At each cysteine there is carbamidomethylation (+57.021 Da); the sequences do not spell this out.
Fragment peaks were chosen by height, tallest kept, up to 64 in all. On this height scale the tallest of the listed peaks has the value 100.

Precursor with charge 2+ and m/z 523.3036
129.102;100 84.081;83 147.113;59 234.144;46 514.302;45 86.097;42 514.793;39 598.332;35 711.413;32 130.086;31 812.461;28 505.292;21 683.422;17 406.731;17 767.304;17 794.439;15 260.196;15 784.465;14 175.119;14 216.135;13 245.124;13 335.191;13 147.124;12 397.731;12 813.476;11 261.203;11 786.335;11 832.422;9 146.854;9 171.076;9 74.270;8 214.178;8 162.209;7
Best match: RLEQALTSK 99%
Molecular formula: C44H80N14O15
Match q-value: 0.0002
Protein: DNA-directed DNA polymerase (BATR1942_12055, A0ABN3ZF81)
Organism: Bacillus atrophaeus
Neutral mass: 1044.593 Da
Peaks accounted for:
129.102;100[y(1)-18] 84.081;83[K-17 immonium] 147.113;59[y(1)] 234.144;46[y(2)] 514.302;45[p-18^2] 86.097;42[L/I immonium] 514.793;39[p-17^2] 598.332;35[b(5)] 711.413;32[b(6)] 130.086;31[y(1)-17] 812.461;28[b(7)] 505.292;21[?] 683.422;17[a(6)] 406.731;17[b(7)^2] 767.304;17[?] 794.439;15[b(7)-18] 260.196;15[?] 784.465;14[a(7)] 175.119;14[?] 216.135;13[y(2)-18] 245.124;13[?] 335.191;13[y(3)] 147.124;12[?] 397.731;12[b(7)-18^2] 813.476;11[?] 261.203;11[?] 786.335;11[?] 832.422;9[?] 146.854;9[?] 171.076;9[?] 74.270;8[?] 214.178;8[?] 162.209;7[?]

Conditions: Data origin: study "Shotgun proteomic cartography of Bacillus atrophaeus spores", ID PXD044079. The material is from Bacillus atrophaeus ATCC 9372. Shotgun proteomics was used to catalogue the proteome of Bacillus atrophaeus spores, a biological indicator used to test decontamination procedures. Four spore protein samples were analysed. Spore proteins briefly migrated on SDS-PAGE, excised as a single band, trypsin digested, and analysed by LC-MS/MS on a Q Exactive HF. The sample: strain: ATCC 9372; material: spores; extract: SDS-PAGE single band, trypsin digest. The proteins were cleaved with trypsin. The instrument in this experiment was Q Exactive HF.